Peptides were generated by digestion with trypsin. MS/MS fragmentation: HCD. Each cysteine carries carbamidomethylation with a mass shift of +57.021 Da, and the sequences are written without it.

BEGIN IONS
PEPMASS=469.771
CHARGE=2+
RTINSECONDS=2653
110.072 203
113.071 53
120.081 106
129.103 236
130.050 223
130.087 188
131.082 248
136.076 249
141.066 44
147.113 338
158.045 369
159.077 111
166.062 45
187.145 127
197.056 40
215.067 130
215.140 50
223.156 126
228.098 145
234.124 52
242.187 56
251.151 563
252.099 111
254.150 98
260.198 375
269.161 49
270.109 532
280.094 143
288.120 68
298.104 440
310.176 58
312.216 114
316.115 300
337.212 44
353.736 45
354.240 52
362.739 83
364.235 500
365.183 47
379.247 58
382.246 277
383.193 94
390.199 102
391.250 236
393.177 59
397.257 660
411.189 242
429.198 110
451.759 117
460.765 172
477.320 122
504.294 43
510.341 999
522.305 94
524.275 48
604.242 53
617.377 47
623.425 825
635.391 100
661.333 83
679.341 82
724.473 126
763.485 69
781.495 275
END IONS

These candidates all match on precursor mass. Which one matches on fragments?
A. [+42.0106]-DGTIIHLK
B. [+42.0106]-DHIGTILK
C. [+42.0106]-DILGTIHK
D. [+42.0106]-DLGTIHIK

Answer: A, [+42.0106]-DGTIIHLK.

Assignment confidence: almost certain
Ion assignments:
- 147.113: y1+ +K
- 260.198: y2+ +L
- 397.257: y3+ +H
- 510.341: y4+ +I
- 623.425: y5+ +I
- 312.216: y5++
- 724.473: y6+ +T
- 362.739: y6++
- 781.495: y7+ +G
- 391.250: y7++
- 158.045: b1+ +[+42.0106]-D
- 215.067: b2+ +G
- 316.115: b3+ +T
- 429.198: b4+ +I
- 679.341: b6+ +IH
- 129.103: y1-H2O+
- 130.087: y1-NH3+
- 242.187: y2-H2O+
- 379.247: y3-H2O+
- 353.736: y6-H2O++
- 763.485: y7-H2O+
- 382.246: y7-H2O++
- 197.056: b2-H2O+
- 298.104: b3-H2O+
- 411.189: b4-H2O+
- 524.275: b5-H2O+
- 661.333: b6-H2O+
- 130.050: a1+
- 288.120: a3+
- 460.765: precursor-H2O++
- 131.082: internal-GT-CO
- 141.066: internal-GT-H2O
- 159.077: internal-GT
- 187.145: internal-TI-CO
- 215.140: internal-TI
- 223.156: internal-IH-CO
- 251.151: internal-IH
- 364.235: internal-IIH
- 477.320: internal-IIHL
- 110.072: Imm-H